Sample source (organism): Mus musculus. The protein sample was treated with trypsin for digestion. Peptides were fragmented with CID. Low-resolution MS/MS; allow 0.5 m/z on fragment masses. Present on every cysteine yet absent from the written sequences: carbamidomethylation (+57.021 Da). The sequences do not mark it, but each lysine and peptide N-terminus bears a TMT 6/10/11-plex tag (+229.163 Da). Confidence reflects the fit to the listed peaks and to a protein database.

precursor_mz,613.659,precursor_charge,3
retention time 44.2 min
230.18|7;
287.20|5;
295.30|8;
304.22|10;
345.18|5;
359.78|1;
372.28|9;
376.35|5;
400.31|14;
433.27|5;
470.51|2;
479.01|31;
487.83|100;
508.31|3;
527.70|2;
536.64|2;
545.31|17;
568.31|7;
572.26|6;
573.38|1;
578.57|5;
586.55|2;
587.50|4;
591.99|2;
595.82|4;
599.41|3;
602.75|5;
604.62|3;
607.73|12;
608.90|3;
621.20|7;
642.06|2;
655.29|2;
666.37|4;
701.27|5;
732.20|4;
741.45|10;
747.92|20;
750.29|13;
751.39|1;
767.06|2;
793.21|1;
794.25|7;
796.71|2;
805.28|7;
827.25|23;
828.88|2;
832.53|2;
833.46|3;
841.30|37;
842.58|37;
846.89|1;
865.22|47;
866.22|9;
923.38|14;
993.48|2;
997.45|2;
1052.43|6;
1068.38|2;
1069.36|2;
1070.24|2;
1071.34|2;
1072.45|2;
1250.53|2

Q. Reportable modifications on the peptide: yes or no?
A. No.

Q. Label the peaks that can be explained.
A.
487.83  y6^2
865.22  b5
747.92  y10^2
545.31  y7^2
750.29  b4
607.73  parent-18^3
866.22  b5 iso1
295.30  y3^2
621.20  b3
572.26  y3-17
376.35  y1
345.18  b1
433.27  b5^2
701.27  y4-17
666.37  y9^2
508.31  b2
993.48  b6
1250.53  b8
751.39  b4 iso1
573.38  y3-17 iso1

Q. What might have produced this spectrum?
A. DYLEDQQEGRK
Conf.: high

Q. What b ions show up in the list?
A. b1, b2, b3, b4, b5, b6 and b8.

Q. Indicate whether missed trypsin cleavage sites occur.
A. 1, C-terminal to R10.

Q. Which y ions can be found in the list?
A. y1, y3, y6, y7, y9 and y10.